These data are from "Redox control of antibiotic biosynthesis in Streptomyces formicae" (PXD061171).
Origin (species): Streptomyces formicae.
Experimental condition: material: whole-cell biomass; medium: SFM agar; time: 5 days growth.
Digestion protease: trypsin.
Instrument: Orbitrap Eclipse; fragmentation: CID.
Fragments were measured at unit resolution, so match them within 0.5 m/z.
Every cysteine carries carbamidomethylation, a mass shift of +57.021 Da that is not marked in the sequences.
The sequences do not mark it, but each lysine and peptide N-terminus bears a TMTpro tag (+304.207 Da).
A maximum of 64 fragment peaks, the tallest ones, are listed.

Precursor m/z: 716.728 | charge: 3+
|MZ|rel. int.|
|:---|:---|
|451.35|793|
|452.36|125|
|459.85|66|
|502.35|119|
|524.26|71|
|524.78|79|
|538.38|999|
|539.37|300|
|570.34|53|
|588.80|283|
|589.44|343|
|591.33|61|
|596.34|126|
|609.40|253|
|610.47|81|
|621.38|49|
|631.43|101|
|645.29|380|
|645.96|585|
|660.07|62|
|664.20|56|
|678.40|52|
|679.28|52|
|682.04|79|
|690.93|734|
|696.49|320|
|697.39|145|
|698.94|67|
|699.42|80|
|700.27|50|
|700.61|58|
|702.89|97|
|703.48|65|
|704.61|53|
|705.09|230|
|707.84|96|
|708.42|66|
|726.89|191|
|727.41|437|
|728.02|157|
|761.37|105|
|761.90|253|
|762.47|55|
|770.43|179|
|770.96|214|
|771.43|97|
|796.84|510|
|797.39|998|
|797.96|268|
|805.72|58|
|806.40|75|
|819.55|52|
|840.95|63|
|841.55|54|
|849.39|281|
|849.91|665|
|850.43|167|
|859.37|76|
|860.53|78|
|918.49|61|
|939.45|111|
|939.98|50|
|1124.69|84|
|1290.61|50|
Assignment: LSDAQVEELYSASK, almost certain
Elemental formula: C82[13C]14H156N18[15N]4O32; Matched intensity: 46%; Bond coverage: 9 of 13; Taxon: Streptomyces formicae; Observed mass: 2147.162 Da; Specificity: one end was not made by the enzyme
What each peak is:
y1	451.35
y1 M+1	452.36
b7^2	524.26
y2	538.38
y2 M+1	539.37
b8^2	588.80
y3-H2O	591.33
y3	609.40
y3 M+1	610.47
b9^2	645.29
y4-H2O	678.40
y4	696.49
y4 M+1	697.39
b10^2	726.89
b11-H2O^2	761.37
b11^2	770.43
b12-H2O^2	796.84
b5	819.55
y5-H2O	841.55
b13^2	849.91
y5	859.37
b6	918.49